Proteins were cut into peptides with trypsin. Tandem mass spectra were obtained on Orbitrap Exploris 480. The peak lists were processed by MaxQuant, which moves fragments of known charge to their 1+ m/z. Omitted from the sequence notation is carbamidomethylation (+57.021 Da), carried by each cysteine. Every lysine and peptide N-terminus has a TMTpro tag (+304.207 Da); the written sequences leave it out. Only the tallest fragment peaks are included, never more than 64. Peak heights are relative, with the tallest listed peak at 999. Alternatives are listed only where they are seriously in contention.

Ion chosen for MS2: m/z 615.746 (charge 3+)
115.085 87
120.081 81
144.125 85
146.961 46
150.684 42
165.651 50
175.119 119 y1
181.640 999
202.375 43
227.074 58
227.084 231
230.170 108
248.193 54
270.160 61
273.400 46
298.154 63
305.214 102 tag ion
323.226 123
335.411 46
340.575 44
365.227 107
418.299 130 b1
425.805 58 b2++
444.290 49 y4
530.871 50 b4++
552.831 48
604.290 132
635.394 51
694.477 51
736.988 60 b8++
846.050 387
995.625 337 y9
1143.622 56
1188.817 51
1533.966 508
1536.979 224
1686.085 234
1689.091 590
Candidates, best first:
- LKPILVEAVVR, probability 90%
Elemental formula: C74[13C]14H155N17[15N]4O20; Intensity explained: 16%; Bonds covered: 6 of 10; Neutral mass: 1844.216 Da